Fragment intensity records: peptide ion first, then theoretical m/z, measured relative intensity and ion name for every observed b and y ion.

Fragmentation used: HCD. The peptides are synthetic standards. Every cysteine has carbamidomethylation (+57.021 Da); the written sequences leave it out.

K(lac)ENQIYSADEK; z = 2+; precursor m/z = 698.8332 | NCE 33
147.113 100 y1
276.155 41 y2
330.166 55 b2
462.219 44 y4
549.251 58 y5
572.267 29 b4
712.315 97 y6
825.399 43 y7
953.457 25 y8
1067.500 78 y9
1196.543 30 y10

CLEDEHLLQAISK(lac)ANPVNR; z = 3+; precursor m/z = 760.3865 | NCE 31
175.119 100 y1
243.145 12 y4++
274.122 1 b2
300.167 12 y5++
388.230 2 y3
403.165 6 b3
435.743 15 y7++
485.283 56 y4
535.801 2 y9++
571.320 4 y10++
599.326 63 y5
670.363 49 y6
705.340 8 b12++
748.433 1 y13++
870.479 33 y7
897.377 2 b7
957.511 80 y8
1070.595 18 y9
1138.520 3 b9
1141.632 15 y10
1269.691 5 y11
1382.775 2 y12
1495.859 3 y13

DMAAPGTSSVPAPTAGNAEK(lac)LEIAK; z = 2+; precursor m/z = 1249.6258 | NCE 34
147.113 14 y1
218.150 26 y2
247.075 68 b2
318.112 88 b3
389.149 18 b4
460.277 21 y4
573.361 29 y5
731.303 14 b8
1084.512 23 b22++
1144.621 28 y10
1413.758 29 y13
1484.796 17 y14
1581.848 100 y15

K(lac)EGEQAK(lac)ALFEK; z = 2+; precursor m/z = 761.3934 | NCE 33
147.113 46 y1
276.155 17 y2
330.166 69 b2
358.167 8 b6++
387.187 29 b3
423.224 27 y3
516.230 8 b4
536.308 21 y4
607.345 31 y5
715.326 8 b6
807.461 17 y6
878.498 23 y7
1006.557 12 y8
1135.599 10 y9
1192.621 100 y10
1321.663 21 y11

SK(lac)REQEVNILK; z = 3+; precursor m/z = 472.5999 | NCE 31
147.113 100 y1
187.144 3 y3++
222.632 4 b3++
244.166 2 y4++
260.197 37 y2
293.700 1 y5++
351.182 10 b5++
373.281 3 y3
415.704 7 b6++
465.238 9 b7++
487.324 15 y4
522.259 11 b8++
564.822 13 y9++
573.299 4 b4
578.801 5 b9++
586.392 16 y5
664.880 7 y10++
715.435 10 y6
830.400 9 b6
929.469 3 b7
972.536 1 y8
1043.512 6 b8
1156.596 2 b9

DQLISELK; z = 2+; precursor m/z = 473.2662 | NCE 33
147.113 29 y1
244.093 100 b2
260.197 56 y2
357.177 22 b3
389.239 7 y3
470.261 2 b4
476.271 73 y4
589.356 55 y5
702.440 54 y6

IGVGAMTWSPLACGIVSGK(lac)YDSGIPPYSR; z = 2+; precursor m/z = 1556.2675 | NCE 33
175.119 5 y1
262.151 4 y2
522.267 6 y4
619.320 100 y5
876.457 18 y8
1498.717 9 y13
1597.786 6 y14

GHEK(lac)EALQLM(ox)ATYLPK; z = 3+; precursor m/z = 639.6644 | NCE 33
147.113 21 y1
195.088 13 b2
244.166 90 y2
324.130 10 b3
327.148 7 b5++
357.250 12 y3
362.667 22 b6++
419.209 11 b7++
476.762 4 y8++
520.313 8 y4
524.246 18 b4
539.780 7 b9++
621.361 10 y5
653.289 34 b5
692.398 35 y6
724.326 100 b6
837.410 47 b7
837.414 47 b14++
839.433 38 y7
952.517 24 y8
965.469 33 b8
1078.553 8 b9
1080.576 6 y9

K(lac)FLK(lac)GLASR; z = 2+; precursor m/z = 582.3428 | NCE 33
175.119 6 y1
262.151 6 y2
333.188 11 y3
348.192 32 b2
352.208 2 y6++
408.751 5 y7++
416.252 1 b6++
446.272 6 y4
461.276 28 b3
482.285 1 y8++
503.294 65 y5
661.392 3 b4
703.410 60 y6
718.413 1 b5
816.494 100 y7
831.497 1 b6
902.535 1 b7
963.562 39 y8

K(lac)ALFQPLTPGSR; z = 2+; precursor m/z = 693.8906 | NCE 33
175.119 10 y1
272.160 38 b2
385.245 60 b3
416.225 33 y4
517.273 8 y5
532.313 7 b4
630.357 3 y6
660.372 3 b5
727.410 100 y7
855.468 28 y8
1002.537 39 y9
1115.621 25 y10
1186.658 8 y11